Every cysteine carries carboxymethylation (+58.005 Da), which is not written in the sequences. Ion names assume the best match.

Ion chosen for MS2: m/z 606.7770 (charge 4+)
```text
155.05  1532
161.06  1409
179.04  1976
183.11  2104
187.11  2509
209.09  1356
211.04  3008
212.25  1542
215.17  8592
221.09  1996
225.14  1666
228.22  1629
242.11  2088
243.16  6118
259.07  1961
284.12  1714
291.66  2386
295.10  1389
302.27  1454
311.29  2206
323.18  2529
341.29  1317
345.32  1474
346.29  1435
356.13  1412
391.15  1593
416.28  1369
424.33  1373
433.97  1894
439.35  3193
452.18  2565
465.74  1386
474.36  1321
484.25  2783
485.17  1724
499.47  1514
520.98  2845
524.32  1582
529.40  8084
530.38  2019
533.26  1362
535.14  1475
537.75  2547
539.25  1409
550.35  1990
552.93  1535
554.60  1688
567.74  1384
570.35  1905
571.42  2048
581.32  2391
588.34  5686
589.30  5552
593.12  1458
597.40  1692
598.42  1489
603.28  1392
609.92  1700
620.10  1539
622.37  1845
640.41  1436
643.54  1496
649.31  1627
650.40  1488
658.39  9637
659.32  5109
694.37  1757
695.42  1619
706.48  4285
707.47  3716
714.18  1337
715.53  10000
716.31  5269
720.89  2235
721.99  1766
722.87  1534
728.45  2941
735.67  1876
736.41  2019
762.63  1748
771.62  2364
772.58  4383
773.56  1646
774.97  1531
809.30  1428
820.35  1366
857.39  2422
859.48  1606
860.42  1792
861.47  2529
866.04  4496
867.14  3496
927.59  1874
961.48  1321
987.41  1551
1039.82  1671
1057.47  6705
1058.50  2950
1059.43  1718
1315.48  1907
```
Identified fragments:
284.12 y(2)
1057.47 y(8)
529.40 y(8)++
1315.48 y(10)
658.39 y(10)++
439.35 y(10)+++
715.53 y(11)++
866.04 y(14)++
243.16 b(2)
484.25 b(5)
581.32 b(6)
694.37 b(7)
225.14 b(2)-H2O
215.17 a(2)
1058.50 y(8) isotope
Leading candidate: LEPSGPISTINPCPPCKECHK
Estimated probability: 0.99
Formula: C102H162N26O36S3; Theoretical neutral mass: 2423.0807 Da; Matched intensity: 29%; Bond coverage: 8 of 20; Precursor neutral mass: 2423.079 Da

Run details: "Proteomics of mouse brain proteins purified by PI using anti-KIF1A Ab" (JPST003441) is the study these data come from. Organism(s): Mus musculus. The sample: material: brain; treatment: pull-down with anti-KIF1A antibody. Proteolysis was carried out with trypsin. MS2 spectra: HCD, acquired on Orbitrap Fusion Lumos. Fragment m/z values are accurate only to about 0.5.